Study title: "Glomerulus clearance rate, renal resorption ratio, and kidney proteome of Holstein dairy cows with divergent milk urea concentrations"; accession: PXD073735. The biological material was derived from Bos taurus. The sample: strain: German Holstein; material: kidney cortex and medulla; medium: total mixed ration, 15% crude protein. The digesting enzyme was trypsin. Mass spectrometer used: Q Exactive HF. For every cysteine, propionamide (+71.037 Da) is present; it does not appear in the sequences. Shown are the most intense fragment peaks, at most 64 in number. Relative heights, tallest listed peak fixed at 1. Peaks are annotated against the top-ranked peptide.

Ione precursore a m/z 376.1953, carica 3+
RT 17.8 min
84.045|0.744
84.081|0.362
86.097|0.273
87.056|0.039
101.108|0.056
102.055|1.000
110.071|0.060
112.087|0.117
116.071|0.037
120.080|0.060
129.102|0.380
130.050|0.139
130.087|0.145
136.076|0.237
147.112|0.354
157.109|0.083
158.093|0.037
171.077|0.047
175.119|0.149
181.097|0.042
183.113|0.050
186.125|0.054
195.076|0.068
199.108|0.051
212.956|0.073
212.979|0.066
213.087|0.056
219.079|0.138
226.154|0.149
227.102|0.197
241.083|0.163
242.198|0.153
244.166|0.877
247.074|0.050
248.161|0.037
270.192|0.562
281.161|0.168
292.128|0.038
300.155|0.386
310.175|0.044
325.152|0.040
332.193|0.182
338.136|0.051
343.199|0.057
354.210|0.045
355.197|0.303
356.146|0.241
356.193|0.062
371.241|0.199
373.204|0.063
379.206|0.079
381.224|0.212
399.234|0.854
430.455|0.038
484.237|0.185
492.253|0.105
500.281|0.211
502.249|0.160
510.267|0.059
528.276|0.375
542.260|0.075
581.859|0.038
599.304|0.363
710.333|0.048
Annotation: 147.112 y1, 244.166 y2, 373.204 y3, 502.249 y4, 599.304 y5, 300.155 y5^2, 270.192 b2, 399.234 b3, 528.276 b4, 129.102 y1-H2O, 130.087 y1-NH3, 226.154 y2-H2O, 355.197 y3-H2O, 484.237 y4-H2O, 710.333 y6-H2O, 381.224 b3-H2O, 510.267 b4-H2O, 242.198 a2, 371.241 a3, 500.281 a4, 199.108 internal EP-CO, 227.102 internal EP, 338.136 internal EEP-H2O, 356.146 internal EEP, 84.045 imm(E-H2O), 84.081 imm(K-NH3), 86.097 imm(L/I), 101.108 imm(K), 102.055 imm(E), 112.087 imm(R-NH3)
Top candidate: RLEEPEEPK - 99%
Theoretical neutral mass: 1125.5666 Da
Matched intensity: 77%
Bond coverage: 7 of 8
Source protein: Eukaryotic translation initiation factor 3 subunit J (EIF3J, Q0VCU8)
Organism: Bos taurus
Order not shown by the fragments: R1-L2